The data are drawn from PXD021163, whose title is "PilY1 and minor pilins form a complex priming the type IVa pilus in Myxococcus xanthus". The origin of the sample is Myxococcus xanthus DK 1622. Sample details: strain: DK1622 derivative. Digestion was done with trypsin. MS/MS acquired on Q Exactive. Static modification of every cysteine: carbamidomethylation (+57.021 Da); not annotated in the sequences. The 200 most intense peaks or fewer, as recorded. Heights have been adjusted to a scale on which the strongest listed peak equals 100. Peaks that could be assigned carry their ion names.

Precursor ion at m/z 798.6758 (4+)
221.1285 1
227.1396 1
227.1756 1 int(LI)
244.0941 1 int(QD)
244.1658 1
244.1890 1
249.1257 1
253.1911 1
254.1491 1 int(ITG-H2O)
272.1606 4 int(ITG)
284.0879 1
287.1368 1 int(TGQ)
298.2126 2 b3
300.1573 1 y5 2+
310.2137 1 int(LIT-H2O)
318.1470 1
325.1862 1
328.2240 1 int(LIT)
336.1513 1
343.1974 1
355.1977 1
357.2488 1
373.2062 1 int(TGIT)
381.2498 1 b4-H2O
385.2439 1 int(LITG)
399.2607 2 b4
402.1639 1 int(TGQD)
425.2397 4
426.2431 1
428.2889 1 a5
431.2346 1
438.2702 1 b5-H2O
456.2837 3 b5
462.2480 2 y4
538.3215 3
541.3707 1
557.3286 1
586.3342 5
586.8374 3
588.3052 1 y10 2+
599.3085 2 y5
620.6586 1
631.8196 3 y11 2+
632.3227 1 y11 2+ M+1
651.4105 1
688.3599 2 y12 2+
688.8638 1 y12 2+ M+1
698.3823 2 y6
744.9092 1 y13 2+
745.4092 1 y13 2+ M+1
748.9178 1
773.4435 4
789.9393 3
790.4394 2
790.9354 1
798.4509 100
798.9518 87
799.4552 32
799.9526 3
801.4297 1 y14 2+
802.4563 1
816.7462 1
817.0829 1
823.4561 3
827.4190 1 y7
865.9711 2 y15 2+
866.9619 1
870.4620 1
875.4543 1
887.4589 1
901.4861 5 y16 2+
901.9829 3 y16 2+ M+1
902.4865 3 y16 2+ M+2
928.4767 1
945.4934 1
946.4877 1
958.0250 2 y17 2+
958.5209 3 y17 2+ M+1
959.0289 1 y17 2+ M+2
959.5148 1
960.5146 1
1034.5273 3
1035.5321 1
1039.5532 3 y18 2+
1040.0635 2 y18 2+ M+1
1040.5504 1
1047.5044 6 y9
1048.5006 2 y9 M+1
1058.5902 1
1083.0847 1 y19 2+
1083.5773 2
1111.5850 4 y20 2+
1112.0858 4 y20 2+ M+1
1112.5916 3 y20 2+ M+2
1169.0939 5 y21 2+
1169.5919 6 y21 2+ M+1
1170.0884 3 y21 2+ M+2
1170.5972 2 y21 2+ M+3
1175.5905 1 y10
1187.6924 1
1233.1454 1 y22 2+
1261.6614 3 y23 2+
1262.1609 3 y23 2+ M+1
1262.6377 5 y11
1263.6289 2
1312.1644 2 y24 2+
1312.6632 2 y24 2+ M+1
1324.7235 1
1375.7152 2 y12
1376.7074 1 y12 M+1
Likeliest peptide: ALITGITGQDGSYLAELLLSKGYEVHGMVR
Assignment confidence: 0.99
Lower-ranked matches: none
Modified residues: none | Mass error: +1.4 ppm | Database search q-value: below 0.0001 | Protein: GDP-mannose 4,6-dehydratase (gmd, Q1D1J6) | Protein positions: 6-35 | Precursor neutral mass: 3190.674 Da